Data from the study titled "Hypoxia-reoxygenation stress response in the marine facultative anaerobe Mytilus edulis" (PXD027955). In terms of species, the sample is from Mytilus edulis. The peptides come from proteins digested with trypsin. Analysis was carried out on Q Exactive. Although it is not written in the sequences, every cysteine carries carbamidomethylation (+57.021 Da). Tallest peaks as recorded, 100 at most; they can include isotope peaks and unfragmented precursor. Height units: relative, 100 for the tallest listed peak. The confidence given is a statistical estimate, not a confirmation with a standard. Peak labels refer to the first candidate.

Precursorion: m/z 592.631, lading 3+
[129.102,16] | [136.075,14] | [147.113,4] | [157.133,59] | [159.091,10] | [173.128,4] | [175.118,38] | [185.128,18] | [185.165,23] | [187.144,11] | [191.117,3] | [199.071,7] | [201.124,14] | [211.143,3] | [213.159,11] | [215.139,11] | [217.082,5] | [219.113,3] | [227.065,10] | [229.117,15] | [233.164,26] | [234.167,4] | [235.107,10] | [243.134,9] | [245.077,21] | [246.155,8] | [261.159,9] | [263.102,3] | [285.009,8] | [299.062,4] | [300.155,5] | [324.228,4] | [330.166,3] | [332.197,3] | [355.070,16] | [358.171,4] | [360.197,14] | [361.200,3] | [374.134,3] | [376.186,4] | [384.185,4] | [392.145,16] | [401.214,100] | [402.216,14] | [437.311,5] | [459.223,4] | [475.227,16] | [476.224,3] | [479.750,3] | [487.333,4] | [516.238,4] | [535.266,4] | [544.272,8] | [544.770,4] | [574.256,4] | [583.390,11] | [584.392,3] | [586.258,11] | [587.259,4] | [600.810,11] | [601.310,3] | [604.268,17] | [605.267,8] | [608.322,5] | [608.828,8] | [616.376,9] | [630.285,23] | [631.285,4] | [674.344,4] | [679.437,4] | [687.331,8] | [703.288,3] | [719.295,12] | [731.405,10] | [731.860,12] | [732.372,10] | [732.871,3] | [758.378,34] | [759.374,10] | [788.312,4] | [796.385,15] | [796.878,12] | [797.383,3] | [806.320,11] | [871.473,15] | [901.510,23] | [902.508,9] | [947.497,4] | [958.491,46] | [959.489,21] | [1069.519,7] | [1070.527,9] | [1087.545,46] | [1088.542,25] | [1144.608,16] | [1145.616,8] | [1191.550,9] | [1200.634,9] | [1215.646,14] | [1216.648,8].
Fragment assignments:
ion	m/z
y1 +R	175.118
y3 +PE	401.214
y4 +D	516.238
y5 +N	630.285
y6 +K	758.378
y7 +I	871.473
y8 +S	958.491
y8 2+	479.750
y9 +E	1087.545
y9 2+	544.272
y10 +I	1200.634
y10 2+	600.810
y11 2+ +F	674.344
y12 2+ +D	731.860
y13 2+ +E	796.385
b2 +AL	185.128
y3-NH3	384.185
y9-H2O	1069.519
y9-H2O 2+	535.266
a2	157.133
SI-CO internal	173.128
ES-H2O internal	199.071
SI internal	201.124
LE-CO internal	215.139
ES internal	217.082
ED-H2O internal	227.065
FI-CO internal	233.164
DF-CO internal	235.107
LE internal	243.134
ED internal	245.077
FI internal	261.159
DF internal	263.102
IES internal	330.166
KND internal	358.171
EDF-H2O internal	374.134
DFI internal	376.186
EDF internal	392.145
FI-CO internal M+1	234.167
y3 M+1	402.216
y9 2+ M+1	544.770
y10 2+ M+1	601.310
y5 M+1	631.285
y6 M+1	759.374
y8 M+1	959.489
y9-H2O M+1	1070.527
y9 M+1	1088.542
Call: ALEDFIESIKNDPER - 0.99
Mods: none | Matched intensity: 61% | Bond coverage: 12 of 14 | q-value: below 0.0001 | Species: Mytilus edulis